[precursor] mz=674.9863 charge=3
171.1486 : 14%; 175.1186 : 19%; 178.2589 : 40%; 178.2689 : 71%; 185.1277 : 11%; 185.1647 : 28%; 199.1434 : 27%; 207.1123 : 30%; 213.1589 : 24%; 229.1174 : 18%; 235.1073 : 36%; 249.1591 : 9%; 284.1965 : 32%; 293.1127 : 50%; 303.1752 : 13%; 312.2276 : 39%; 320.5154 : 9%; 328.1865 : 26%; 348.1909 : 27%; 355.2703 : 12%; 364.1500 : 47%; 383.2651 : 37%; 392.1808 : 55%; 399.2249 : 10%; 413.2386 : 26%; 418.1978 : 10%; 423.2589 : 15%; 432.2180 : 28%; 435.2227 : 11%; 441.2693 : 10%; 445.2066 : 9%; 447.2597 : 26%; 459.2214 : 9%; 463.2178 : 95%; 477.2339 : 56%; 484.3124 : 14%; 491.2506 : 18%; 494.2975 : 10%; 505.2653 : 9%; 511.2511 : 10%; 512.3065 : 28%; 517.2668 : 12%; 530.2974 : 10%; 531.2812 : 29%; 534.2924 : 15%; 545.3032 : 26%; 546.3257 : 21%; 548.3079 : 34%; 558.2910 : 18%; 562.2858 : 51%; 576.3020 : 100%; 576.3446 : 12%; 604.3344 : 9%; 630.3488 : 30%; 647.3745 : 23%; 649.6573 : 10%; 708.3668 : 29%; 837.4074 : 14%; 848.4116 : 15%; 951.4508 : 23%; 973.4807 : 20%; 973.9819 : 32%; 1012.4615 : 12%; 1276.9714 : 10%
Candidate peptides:
1. YAYLLESTMNEYIEQR, probability 90%
PTMs: none
Mass error: -1.7 ppm
Backbone bonds with an ion: 9 of 15
Neutral mass: 2021.937 Da
Order not fixed by the main ion series: Y1-A2, Y3-L4, L5-M9
Matched peaks:
171.1486 : 14% "?"; 175.1186 : 19% "y(1)"; 178.2589 : 40% "?"; 178.2689 : 71% "?"; 185.1277 : 11% "?"; 185.1647 : 28% "?"; 199.1434 : 27% "?"; 207.1123 : 30% "a(2)"; 213.1589 : 24% "?"; 229.1174 : 18% "?"; 235.1073 : 36% "b(2)"; 249.1591 : 9% "?"; 284.1965 : 32% "?"; 293.1127 : 50% "?"; 303.1752 : 13% "y(2)"; 312.2276 : 39% "?"; 320.5154 : 9% "?"; 328.1865 : 26% "?"; 348.1909 : 27% "?"; 355.2703 : 12% "?"; 364.1500 : 47% "?"; 383.2651 : 37% "?"; 392.1808 : 55% "?"; 399.2249 : 10% "?"; 413.2386 : 26% "?"; 418.1978 : 10% "?"; 423.2589 : 15% "?"; 432.2180 : 28% "y(3)"; 435.2227 : 11% "?"; 441.2693 : 10% "?"; 445.2066 : 9% "?"; 447.2597 : 26% "?"; 459.2214 : 9% "?"; 463.2178 : 95% "?"; 477.2339 : 56% "?"; 484.3124 : 14% "?"; 491.2506 : 18% "?"; 494.2975 : 10% "?"; 505.2653 : 9% "?"; 511.2511 : 10% "b(4)"; 512.3065 : 28% "?"; 517.2668 : 12% "?"; 530.2974 : 10% "?"; 531.2812 : 29% "?"; 534.2924 : 15% "?"; 545.3032 : 26% "y(4)"; 546.3257 : 21% "?"; 548.3079 : 34% "?"; 558.2910 : 18% "?"; 562.2858 : 51% "?"; 576.3020 : 100% "?"; 576.3446 : 12% "?"; 604.3344 : 9% "?"; 630.3488 : 30% "?"; 647.3745 : 23% "?"; 649.6573 : 10% "?"; 708.3668 : 29% "y(5)"; 837.4074 : 14% "y(6)"; 848.4116 : 15% "?"; 951.4508 : 23% "y(7)"; 973.4807 : 20% "?"; 973.9819 : 32% "?"; 1012.4615 : 12% "?"; 1276.9714 : 10% "?"

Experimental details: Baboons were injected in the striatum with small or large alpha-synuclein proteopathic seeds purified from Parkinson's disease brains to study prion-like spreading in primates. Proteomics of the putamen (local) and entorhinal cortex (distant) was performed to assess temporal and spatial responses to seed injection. The sample: organism: Papio (baboon). The digesting enzyme was trypsin. Tandem mass spectra were obtained on Orbitrap Fusion Lumos by means of HCD fragmentation.